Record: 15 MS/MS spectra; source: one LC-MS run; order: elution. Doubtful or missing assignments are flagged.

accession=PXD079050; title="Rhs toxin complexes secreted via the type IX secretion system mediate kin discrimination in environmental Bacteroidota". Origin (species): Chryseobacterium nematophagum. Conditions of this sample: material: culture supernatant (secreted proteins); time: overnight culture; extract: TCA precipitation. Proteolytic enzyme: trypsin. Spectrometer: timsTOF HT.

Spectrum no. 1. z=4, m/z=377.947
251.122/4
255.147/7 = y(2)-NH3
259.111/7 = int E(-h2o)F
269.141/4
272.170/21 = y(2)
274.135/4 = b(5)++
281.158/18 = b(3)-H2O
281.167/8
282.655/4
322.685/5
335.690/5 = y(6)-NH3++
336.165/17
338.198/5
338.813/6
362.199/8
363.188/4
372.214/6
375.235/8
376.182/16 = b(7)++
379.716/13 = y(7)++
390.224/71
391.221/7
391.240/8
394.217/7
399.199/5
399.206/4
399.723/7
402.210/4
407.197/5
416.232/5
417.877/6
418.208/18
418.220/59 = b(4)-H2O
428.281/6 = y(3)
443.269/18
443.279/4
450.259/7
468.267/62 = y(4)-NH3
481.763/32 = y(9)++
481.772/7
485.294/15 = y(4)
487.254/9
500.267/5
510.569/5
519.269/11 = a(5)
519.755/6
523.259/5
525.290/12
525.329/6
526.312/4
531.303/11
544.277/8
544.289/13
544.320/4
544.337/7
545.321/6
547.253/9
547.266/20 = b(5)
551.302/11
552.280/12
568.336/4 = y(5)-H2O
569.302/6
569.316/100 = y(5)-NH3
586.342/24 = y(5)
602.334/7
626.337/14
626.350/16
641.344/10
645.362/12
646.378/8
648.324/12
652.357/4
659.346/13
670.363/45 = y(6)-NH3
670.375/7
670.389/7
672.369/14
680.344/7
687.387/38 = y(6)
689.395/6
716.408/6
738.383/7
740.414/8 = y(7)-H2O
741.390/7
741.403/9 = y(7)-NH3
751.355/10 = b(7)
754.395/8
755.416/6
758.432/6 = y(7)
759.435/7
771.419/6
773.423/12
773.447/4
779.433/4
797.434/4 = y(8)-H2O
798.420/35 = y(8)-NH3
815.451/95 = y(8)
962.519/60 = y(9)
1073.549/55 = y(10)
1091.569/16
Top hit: QIGHE(-h2o)FGATTGRPR
Confidence in the match: likely, 80%

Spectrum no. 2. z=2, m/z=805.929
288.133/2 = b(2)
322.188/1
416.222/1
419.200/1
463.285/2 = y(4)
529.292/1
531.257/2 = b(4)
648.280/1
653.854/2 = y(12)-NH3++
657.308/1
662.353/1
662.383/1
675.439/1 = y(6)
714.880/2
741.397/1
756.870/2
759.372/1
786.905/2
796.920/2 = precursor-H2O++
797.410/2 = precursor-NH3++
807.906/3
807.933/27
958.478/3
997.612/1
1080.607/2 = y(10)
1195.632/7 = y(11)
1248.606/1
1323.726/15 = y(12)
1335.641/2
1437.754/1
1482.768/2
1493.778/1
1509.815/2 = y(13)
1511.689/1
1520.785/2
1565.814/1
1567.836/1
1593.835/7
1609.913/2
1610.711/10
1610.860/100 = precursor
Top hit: TWKN(deam)GNYALVSTKK
Confidence in the match: very likely, 90%
Molecular formula: C73H115N19O22 | Protein match: Uncharacterized protein (D1632_12990, A0A3M7L968)

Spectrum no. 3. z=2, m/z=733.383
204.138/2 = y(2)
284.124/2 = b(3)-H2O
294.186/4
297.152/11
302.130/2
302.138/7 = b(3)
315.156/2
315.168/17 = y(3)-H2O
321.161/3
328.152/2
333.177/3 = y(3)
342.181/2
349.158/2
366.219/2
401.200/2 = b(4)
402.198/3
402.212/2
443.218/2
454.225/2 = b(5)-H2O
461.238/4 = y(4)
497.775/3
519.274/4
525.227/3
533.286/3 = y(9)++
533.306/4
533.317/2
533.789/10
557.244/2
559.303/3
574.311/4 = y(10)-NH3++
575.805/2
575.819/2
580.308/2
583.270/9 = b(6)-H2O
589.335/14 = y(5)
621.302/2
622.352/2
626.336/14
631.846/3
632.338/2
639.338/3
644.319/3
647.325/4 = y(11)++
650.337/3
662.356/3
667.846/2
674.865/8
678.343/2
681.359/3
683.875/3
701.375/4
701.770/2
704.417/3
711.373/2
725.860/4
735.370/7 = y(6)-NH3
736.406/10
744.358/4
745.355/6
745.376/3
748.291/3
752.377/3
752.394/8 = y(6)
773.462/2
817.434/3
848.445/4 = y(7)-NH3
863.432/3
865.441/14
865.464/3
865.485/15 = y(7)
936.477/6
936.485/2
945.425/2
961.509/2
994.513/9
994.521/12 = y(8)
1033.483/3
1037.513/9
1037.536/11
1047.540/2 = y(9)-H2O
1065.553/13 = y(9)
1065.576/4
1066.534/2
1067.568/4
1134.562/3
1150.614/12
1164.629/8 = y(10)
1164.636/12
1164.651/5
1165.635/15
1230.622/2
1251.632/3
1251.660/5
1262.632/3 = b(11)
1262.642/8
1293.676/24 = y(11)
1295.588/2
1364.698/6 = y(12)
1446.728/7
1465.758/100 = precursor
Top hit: TAEVAELYKQQ(deam)GK
Confidence in the match: toss-up, 55%
Other candidates: TAEVAELYKQ(deam)QGK (toss-up, 45%)
Protein match: Adenylate kinase (adk, A0A3M7L7U9)

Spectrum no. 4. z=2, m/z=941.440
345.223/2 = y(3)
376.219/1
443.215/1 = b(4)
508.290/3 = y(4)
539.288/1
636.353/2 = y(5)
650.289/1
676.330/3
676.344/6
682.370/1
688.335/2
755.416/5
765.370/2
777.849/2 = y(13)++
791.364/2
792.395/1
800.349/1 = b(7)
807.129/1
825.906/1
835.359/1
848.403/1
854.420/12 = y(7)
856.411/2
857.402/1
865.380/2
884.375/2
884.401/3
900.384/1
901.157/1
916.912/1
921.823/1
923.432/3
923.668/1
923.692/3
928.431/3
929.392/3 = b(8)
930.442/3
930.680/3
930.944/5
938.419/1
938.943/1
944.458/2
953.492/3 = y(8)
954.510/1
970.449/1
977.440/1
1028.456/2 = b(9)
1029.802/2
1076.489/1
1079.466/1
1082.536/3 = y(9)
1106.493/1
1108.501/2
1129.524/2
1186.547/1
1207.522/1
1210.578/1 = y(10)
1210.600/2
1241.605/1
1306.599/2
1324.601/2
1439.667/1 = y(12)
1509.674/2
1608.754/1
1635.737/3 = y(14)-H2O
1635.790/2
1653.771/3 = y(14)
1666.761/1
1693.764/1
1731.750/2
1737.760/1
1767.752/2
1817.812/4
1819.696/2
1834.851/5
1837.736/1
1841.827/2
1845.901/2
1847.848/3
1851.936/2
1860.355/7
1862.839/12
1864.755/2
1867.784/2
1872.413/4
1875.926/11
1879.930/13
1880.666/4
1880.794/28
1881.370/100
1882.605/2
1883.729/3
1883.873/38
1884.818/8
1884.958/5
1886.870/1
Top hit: IDVDN(deam)NQEVSMQYGIR
Confidence in the match: toss-up, 55%
Other candidates: IDVDNN(deam)QEVSMQYGIR (long shot, 25%); IDVDNNQ(deam)EVSMQYGIR (long shot, 5%)
Protein match: Thioredoxin (trxA, A0A3M7L998)

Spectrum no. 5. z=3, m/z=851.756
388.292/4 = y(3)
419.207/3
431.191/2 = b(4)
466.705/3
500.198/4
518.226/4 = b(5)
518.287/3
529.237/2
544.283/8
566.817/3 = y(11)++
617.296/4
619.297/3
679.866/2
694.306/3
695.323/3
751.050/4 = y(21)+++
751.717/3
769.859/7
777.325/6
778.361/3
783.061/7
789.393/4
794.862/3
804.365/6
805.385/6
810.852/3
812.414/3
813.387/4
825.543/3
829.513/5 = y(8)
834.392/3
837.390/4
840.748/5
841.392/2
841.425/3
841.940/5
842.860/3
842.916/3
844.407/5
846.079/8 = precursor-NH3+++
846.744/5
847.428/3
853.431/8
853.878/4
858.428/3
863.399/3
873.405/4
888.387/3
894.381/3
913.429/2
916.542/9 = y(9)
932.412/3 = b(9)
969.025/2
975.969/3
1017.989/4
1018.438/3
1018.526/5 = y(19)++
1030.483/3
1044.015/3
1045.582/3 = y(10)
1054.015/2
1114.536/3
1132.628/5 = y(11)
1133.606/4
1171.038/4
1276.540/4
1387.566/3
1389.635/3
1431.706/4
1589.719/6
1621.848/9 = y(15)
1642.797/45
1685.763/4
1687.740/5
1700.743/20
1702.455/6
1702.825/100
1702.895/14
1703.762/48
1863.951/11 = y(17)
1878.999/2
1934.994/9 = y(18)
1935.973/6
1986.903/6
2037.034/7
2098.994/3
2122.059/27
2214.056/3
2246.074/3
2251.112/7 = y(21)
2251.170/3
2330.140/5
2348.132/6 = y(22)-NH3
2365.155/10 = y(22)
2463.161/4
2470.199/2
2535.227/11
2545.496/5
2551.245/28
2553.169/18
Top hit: TSNQSTANQFNDLSQ(deam)SGGVIDLKK
Confidence in the match: very likely, 90%
Molecular formula: C106H173N31O42 | Protein match: Peptidase S8 (D1632_14605, A0A3M7L7S0)

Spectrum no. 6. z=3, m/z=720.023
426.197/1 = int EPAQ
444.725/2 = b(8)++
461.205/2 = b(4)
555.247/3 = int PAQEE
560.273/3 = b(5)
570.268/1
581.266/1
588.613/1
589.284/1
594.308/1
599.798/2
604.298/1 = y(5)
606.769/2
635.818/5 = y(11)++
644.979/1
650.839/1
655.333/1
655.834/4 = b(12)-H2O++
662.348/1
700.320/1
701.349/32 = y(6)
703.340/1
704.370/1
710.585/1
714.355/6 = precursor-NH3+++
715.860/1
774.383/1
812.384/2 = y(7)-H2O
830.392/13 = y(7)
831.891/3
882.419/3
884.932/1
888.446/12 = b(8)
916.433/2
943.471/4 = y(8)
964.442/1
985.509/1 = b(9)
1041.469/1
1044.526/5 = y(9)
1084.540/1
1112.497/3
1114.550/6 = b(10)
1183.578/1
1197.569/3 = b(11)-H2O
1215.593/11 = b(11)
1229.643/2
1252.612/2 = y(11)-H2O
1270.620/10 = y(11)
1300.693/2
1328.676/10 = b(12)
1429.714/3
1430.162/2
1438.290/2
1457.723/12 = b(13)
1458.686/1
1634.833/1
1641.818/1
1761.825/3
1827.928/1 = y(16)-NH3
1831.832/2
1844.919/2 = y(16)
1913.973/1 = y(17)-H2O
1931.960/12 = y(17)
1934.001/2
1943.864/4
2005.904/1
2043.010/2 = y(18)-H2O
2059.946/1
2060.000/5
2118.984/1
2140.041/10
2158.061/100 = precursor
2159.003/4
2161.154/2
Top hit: PESFVKAEPETLEPAQEEK
Confidence in the match: near certain, 99%
Molecular formula: C95H148N22O35

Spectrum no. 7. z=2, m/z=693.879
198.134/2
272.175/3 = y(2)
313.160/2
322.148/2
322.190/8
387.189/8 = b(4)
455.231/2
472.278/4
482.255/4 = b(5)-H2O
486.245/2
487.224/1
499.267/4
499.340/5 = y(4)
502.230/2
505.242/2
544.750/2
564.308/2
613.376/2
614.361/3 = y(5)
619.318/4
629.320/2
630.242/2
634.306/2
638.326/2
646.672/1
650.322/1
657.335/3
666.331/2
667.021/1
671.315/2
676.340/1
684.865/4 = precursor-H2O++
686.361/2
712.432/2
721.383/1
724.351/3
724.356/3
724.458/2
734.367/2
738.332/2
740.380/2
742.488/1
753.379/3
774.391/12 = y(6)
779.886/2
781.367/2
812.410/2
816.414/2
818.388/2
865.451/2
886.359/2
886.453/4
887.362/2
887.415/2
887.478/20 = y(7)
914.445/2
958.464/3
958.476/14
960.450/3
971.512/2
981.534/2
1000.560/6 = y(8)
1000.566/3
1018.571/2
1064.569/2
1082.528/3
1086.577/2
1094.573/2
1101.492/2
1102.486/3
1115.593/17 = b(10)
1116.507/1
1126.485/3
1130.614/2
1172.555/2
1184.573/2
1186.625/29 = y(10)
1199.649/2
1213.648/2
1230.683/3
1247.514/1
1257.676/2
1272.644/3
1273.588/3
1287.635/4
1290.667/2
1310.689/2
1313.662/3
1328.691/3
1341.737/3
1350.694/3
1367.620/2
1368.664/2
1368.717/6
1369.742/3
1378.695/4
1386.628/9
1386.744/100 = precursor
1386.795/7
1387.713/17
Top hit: SIADILC(cam)N(deam)KVPR
Confidence in the match: near certain, 98%
Molecular formula: C59H103N17O19S

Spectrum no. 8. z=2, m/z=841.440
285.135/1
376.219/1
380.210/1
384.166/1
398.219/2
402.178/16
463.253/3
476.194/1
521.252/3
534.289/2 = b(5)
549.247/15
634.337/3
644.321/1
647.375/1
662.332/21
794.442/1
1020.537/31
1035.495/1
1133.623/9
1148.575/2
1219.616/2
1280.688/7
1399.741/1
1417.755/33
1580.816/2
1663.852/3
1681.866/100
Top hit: SLGIYNVAPSLDFER at M+1
Confidence in the match: long shot, 30%

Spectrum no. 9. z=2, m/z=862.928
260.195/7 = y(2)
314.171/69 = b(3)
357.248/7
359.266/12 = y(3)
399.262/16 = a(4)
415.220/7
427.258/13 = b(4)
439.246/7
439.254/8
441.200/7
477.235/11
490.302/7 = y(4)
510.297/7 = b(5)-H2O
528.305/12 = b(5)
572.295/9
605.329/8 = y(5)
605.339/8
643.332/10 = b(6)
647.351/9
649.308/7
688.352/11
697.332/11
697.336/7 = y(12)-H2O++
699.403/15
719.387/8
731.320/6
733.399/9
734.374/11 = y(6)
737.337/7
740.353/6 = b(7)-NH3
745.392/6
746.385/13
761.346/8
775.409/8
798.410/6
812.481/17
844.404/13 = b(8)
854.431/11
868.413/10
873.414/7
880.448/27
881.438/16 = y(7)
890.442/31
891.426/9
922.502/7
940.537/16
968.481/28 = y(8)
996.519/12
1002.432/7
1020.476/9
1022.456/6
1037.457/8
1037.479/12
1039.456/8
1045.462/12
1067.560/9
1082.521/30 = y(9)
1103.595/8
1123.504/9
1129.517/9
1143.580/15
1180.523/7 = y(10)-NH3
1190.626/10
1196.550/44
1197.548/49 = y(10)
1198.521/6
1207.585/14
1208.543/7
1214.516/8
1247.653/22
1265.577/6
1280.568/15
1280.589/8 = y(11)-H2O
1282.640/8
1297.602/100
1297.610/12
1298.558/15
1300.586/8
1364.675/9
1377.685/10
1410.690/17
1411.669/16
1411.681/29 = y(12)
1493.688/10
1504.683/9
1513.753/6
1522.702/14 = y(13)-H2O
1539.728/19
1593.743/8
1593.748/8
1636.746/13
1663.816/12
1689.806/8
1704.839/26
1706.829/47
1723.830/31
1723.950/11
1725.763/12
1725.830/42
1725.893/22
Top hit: ALEITDNSFQ(deam)DMVLK
Confidence in the match: near certain, 98%
Molecular formula: C75H121N17O27S | Protein match: Thioredoxin (trxA, A0A3M7L998)

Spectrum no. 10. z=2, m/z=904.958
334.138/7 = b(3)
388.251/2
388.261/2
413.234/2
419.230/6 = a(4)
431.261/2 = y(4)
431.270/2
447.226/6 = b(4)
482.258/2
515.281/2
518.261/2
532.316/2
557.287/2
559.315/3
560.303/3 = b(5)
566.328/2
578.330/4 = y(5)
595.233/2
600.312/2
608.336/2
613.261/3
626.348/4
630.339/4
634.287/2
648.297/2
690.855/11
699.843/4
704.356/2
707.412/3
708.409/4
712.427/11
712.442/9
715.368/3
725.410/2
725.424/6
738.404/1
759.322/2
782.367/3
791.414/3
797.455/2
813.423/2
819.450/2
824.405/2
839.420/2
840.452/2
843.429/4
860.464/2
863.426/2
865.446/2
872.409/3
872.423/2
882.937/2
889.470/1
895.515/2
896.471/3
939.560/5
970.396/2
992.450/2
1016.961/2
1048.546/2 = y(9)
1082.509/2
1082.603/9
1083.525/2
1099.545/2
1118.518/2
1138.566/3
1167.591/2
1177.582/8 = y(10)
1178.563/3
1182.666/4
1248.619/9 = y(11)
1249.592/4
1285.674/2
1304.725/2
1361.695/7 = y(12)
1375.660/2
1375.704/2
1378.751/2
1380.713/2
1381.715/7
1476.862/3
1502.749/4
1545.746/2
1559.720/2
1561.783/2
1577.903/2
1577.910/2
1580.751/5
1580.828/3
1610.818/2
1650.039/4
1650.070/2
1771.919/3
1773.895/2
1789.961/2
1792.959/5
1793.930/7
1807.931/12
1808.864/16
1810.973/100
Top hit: FDAIIAEDNQIFNIGK at M+1
Confidence in the match: toss-up, 55%

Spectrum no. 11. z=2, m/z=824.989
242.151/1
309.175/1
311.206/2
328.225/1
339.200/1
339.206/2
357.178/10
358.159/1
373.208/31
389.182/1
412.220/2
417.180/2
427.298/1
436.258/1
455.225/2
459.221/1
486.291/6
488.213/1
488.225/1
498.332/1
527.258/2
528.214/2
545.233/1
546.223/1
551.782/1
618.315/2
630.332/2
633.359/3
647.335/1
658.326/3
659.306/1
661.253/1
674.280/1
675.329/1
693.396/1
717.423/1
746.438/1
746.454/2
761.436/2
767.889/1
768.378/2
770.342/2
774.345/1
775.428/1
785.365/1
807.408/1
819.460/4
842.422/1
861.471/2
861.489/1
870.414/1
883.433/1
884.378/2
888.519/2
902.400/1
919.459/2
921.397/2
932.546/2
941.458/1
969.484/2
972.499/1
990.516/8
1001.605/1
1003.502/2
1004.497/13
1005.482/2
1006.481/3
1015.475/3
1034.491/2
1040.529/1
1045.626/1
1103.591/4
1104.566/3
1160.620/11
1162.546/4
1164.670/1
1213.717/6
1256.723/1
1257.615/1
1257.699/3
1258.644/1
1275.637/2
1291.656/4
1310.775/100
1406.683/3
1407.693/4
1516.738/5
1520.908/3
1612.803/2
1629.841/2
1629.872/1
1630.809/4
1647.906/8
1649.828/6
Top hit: no reliable match

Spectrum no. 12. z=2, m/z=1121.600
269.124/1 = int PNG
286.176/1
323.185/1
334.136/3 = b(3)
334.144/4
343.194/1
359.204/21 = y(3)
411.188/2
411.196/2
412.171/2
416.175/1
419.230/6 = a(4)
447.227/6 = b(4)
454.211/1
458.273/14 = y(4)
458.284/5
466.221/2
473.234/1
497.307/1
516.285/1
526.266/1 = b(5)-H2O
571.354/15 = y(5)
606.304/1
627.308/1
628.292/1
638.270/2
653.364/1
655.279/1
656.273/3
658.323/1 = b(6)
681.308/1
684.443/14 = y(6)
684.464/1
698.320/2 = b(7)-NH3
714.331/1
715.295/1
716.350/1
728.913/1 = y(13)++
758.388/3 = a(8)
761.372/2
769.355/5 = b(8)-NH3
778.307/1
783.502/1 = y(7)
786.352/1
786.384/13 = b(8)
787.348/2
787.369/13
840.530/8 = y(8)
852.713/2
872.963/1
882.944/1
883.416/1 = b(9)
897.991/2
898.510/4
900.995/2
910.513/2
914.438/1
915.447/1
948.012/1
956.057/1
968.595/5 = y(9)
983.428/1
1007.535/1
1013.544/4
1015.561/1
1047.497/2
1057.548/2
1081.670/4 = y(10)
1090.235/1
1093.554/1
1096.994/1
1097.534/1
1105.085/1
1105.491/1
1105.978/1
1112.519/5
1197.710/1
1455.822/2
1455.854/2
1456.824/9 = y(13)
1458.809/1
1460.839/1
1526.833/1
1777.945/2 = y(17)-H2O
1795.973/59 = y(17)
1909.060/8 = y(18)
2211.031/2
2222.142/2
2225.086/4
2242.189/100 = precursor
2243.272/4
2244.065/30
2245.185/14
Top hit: AFDLPNGAPYN(deam)LQGVIIVPSR
Confidence in the match: very likely, 90%
Molecular formula: C103H160N26O30 | Protein match: Uncharacterized protein (D1632_15750, A0A3M7LAF3)

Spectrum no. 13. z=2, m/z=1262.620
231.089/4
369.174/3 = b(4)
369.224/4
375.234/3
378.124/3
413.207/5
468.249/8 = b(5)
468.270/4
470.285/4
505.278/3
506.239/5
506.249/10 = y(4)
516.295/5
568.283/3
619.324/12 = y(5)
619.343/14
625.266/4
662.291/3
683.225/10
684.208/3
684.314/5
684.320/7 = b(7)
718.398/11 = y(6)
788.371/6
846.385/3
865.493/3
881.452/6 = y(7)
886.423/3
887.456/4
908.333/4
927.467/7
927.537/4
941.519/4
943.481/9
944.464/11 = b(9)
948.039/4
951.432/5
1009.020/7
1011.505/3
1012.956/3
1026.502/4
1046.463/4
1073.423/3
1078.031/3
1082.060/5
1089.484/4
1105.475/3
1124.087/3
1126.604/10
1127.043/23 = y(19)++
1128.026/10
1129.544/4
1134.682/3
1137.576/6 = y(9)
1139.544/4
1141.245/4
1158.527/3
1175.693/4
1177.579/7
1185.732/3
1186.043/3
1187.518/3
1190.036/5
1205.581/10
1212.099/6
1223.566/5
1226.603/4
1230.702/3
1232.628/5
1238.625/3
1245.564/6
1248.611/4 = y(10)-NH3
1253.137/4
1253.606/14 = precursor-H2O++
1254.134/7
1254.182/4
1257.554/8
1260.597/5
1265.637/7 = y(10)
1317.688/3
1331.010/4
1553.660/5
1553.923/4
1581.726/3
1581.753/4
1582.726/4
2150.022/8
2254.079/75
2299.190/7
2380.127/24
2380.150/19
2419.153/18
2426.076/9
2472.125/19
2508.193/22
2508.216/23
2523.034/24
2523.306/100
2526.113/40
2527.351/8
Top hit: N(deam)GVPVTDFLDAEQQQYVIEETK
Confidence in the match: likely, 80%

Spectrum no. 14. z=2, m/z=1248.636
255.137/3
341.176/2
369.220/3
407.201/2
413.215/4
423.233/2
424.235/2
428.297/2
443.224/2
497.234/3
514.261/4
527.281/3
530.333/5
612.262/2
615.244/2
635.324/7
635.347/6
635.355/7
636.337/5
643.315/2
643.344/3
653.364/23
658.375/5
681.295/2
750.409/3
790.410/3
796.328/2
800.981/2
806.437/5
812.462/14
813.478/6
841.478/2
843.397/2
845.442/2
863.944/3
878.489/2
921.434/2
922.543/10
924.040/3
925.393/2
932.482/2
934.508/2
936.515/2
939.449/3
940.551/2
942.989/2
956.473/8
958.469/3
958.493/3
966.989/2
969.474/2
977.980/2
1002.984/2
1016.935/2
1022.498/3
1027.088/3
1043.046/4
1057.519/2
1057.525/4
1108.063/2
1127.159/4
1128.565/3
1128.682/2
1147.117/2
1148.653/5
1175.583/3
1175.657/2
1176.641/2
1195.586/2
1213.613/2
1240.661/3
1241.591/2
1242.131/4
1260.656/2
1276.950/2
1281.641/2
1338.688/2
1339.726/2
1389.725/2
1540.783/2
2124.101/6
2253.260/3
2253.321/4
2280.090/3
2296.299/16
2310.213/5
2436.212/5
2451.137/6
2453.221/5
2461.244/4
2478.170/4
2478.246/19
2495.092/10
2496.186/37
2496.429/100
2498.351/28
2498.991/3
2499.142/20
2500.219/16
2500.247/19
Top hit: not identified

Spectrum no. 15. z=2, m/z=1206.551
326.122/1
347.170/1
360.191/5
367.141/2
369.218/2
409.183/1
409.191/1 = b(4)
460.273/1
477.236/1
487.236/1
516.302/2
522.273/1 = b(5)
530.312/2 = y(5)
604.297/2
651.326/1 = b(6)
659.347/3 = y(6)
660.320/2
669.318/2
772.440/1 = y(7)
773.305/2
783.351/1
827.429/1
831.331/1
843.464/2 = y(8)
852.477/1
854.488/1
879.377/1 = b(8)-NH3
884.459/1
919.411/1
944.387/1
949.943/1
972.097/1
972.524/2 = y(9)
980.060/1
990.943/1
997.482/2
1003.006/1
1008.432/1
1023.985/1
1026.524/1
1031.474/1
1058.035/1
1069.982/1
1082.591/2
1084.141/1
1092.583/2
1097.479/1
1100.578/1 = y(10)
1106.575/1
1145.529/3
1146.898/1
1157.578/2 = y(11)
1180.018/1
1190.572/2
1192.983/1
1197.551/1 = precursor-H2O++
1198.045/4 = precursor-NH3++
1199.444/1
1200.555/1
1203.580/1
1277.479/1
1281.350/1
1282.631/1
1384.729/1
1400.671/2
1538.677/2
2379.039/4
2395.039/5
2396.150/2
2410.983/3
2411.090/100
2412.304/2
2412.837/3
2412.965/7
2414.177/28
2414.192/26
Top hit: GFGFIEMNDDEGQQ(deam)AIEALNGR
Confidence in the match: likely, 75%
Other candidates: GFGFIEMNDDEGQQAIEALNGR at M+1 (long shot, 10%)
Protein match: RNA-binding protein (D1631_10345, A0A3M7TI25)